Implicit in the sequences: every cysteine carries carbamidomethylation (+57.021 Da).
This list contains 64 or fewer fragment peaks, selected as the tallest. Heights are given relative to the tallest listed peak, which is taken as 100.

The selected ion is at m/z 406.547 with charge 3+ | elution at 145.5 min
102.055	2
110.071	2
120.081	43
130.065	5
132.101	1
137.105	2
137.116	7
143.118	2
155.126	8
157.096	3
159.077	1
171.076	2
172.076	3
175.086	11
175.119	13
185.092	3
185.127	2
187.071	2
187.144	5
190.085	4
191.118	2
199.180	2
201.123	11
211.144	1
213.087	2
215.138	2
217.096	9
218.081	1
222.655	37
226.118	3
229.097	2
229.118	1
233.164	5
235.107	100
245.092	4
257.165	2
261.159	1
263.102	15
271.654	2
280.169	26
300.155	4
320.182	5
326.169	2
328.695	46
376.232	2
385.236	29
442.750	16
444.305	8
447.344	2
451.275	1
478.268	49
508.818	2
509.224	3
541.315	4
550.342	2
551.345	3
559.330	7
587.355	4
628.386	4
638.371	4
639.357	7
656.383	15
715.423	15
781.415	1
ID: DFADIPN(+0.98)LRR
Match confidence: confident
PTMs: deamidation on N7
Chemical formula: C53H84N16O17
Bond coverage: 7 of 9
Source protein: Mimecan (OGN, P20774)
Position in protein: 138-147
Measured neutral mass: 1216.619 Da
Annotation:
120.081: F immonium
159.077: internal-AD-CO
175.119: y1
185.092: internal-PN(+0.98)-CO
187.071: internal-AD
201.123: internal-DI-CO
211.144: internal-IP
213.087: internal-PN(+0.98)
222.655: y3++
229.118: internal-DI
235.107: a2
245.092: b2-H2O
263.102: b2
271.654: y4-NH3++
280.169: y4++
300.155: internal-ADI
320.182: y5-NH3++
326.169: internal-DIP
328.695: y5++
385.236: y6++
442.750: y7++
444.305: y3
478.268: y8++
541.315: y4-H2O
559.330: y4
639.357: y5-NH3
656.383: y5

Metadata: Material from Homo sapiens was analysed. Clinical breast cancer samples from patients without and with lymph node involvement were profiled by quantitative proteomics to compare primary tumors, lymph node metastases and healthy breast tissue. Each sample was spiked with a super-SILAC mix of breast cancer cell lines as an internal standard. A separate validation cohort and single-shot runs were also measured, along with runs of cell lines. Enzymatic digestion was performed using trypsin. The method of fragmentation was HCD.